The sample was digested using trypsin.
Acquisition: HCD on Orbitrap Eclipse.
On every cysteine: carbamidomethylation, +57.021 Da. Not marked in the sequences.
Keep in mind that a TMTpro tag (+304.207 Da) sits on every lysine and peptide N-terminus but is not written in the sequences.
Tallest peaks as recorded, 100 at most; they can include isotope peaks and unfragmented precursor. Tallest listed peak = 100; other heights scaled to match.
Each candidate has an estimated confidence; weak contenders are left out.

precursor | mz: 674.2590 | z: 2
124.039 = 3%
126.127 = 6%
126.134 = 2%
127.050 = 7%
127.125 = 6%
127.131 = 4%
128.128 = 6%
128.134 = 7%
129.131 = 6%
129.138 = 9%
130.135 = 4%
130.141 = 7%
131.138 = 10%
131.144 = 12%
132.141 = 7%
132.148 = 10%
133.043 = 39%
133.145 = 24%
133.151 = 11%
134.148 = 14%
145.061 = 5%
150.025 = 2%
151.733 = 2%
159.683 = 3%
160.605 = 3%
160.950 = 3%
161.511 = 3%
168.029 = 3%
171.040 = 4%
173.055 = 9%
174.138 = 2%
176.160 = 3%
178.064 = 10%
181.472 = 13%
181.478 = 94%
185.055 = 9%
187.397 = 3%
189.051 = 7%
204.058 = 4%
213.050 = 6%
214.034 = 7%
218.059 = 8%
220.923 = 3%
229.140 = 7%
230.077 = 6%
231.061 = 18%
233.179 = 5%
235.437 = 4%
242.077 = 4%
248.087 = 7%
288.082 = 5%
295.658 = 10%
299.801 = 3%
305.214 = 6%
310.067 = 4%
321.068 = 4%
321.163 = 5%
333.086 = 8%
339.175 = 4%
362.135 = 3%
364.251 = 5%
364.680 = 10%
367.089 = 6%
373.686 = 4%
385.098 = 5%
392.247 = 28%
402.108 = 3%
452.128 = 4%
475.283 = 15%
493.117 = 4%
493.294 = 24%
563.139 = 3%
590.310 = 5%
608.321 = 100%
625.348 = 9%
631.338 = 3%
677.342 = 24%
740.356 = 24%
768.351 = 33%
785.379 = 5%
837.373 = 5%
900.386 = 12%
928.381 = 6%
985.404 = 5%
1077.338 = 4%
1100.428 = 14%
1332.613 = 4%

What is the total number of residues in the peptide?
The peptide has 9 residues.

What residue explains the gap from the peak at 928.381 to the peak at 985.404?
Here the gap is 57.023, a match for glycine (G) with its residue mass of 57.021.

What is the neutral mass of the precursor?
Result 1346.503 Da; calc: (m/z − 1.00728) × 2.

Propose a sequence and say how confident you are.
STDCCGDND
How sure: very strong

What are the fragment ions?
126.127 [reporter]; 126.134 [reporter]; 127.125 [reporter]; 127.131 [reporter]; 128.128 [reporter]; 128.134 [reporter]; 129.131 [reporter]; 129.138 [reporter]; 130.135 [reporter]; 130.141 [reporter]; 131.138 [reporter]; 131.144 [reporter]; 132.141 [reporter]; 132.148 [reporter]; 133.043 [imm(C(cam))]; 133.145 [reporter]; 133.151 [reporter]; 134.148 [reporter]; 230.077 [y2-H2O]; 231.061 [y2-NH3]; 248.087 [y2]; 305.214 [whole tag]; 333.086 [internal CGD]; 364.251 [a1]; 392.247 [b1]; 475.283 [b2-H2O]; 493.117 [internal DCCG]; 493.294 [b2]; 563.139 [y5-NH3]; 590.310 [b3-H2O]; 608.321 [b3]; 740.356 [a4]; 768.351 [b4]; 900.386 [a5]; 928.381 [b5]; 985.404 [b6]; 1100.428 [b7]

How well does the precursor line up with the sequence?
We calculate m/z 674.2592, so the error is -0.4 ppm.